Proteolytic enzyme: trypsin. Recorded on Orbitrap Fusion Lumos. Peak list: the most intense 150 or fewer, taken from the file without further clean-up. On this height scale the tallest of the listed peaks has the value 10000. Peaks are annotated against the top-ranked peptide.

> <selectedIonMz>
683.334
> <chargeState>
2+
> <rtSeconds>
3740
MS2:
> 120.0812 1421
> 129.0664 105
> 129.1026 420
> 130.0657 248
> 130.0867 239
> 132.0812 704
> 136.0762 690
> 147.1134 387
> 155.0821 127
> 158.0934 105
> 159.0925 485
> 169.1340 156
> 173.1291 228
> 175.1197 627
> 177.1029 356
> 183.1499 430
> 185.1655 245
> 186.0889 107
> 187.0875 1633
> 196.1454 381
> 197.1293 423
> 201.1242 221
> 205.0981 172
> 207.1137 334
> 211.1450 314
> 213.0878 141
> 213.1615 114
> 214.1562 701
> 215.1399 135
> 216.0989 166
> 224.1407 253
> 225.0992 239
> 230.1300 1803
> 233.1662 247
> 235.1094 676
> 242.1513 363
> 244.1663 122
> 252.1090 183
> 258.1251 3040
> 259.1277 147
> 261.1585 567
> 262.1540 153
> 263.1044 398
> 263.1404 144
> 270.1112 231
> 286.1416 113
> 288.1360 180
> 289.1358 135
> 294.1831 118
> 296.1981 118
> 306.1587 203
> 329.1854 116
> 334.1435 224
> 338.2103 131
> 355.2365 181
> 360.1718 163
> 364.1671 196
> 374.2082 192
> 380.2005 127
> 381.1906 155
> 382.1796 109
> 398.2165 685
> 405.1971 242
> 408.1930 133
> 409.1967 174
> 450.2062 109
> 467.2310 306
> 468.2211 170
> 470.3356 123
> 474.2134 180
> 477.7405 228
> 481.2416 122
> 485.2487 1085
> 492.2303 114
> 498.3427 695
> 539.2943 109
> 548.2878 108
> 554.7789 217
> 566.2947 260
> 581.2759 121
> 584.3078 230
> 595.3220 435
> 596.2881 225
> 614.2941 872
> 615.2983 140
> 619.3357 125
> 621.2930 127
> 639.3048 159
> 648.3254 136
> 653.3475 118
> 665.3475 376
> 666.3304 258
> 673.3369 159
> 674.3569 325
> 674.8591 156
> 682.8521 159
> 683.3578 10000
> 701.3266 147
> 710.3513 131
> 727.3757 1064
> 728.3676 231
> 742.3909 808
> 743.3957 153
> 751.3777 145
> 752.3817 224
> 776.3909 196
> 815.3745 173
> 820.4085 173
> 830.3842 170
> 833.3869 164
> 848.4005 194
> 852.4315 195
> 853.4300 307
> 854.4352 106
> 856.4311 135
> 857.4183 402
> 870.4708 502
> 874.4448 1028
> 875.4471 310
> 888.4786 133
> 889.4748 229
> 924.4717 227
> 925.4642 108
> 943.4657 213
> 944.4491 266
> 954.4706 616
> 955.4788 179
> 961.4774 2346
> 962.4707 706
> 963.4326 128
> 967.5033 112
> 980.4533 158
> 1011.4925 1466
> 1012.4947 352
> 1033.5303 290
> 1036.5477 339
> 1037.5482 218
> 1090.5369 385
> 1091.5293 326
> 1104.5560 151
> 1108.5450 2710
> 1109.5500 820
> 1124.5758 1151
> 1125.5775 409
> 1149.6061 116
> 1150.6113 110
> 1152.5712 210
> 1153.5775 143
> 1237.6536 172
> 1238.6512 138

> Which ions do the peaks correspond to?
  147.1134 y1
  261.1585 y2
  398.2165 y3
  485.2487 y4
  614.2941 y5
  727.3757 y6
  874.4448 y7
  961.4774 y8
  481.2416 y8^2
  1108.5450 y9
  554.7789 y9^2
  258.1251 b2
  405.1971 b3
  492.2303 b4
  752.3817 b6
  129.1026 y1-H2O
  130.0867 y1-NH3
  381.1906 y3-NH3
  468.2211 y4-NH3
  596.2881 y5-H2O
  710.3513 y6-NH3
  856.4311 y7-H2O
  857.4183 y7-NH3
  943.4657 y8-H2O
  944.4491 y8-NH3
  1090.5369 y9-H2O
  474.2134 b4-H2O
  621.2930 b5-H2O
  230.1300 a2
  207.1137 int(FS-CO)
  225.0992 int(SH)
  235.1094 int(FS)
  252.1090 int(HN)
  364.1671 int(FSF-H2O)
  382.1796 int(FSF)
  467.2310 int(LESH)
  120.0812 F immonium
  159.0925 W immonium
  259.1277 b2 isotope
  615.2983 y5 isotope
  875.4471 y7 isotope
  1109.5500 y9 isotope

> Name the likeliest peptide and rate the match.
{"AWFSFLESHNK": "99%"}
Likely also present: QLLGPDFGYVTR [z=2] - y1 175.1197, b2 242.1513, b3 355.2365, y5 595.3220, y6 742.3909, y8 954.4706, y9 1011.4925, y10 1124.5758